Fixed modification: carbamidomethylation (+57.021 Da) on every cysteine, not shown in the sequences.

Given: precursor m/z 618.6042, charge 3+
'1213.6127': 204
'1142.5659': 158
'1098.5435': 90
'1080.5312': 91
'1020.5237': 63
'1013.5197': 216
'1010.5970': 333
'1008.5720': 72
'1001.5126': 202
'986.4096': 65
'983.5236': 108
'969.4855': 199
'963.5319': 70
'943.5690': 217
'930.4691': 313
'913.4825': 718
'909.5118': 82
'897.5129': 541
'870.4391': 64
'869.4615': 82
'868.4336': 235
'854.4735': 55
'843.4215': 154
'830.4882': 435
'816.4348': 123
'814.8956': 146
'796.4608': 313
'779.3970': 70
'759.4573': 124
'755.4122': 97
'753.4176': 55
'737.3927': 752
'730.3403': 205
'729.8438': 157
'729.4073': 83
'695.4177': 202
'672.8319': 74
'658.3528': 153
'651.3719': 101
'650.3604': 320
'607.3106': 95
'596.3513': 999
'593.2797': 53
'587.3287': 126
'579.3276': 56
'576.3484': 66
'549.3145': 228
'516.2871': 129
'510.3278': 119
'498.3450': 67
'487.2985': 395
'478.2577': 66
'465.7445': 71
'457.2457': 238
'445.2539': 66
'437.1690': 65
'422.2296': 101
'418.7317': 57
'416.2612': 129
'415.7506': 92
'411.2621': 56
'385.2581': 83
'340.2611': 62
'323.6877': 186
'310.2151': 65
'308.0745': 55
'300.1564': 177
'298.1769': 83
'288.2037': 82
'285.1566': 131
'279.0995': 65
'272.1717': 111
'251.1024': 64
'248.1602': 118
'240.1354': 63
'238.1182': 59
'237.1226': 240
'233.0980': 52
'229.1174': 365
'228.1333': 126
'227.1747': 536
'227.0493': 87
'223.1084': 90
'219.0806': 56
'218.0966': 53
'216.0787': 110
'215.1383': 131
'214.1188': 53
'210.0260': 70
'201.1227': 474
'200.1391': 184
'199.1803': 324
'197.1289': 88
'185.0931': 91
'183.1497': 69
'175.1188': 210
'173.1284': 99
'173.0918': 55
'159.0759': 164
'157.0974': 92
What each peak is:
  175.1188 y1 +R
  288.2037 y2 +I
  416.2612 y3 +Q
  487.2985 y4 +A
  650.3604 y5 +Y
  737.3927 y6 +S
  868.4336 y7 +M
  969.4855 y8 +T
  159.0759 b2 +SA
  437.1690 b4 +YD
Match: SAYDSTMETMSYAQIR
ID confidence: 0.99
Alternative assignments: -
Chemical formula: C77H120N20O29S2 | Calculated monoisotopic mass: 1852.7971 Da | Explained intensity: 16% | Bond coverage: 10 of 15 | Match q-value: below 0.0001 | Measured neutral mass: 1852.791 Da

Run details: Sample species: Cricetulus griseus. The sample: strain: CHO-K1 (monoclonal antibody producing); material: cells; medium: SFM-II; treatment: temperature shift to 31 °C. The peptides result from digestion with trypsin. The spectra come from Orbitrap Eclipse, and fragmentation was by HCD.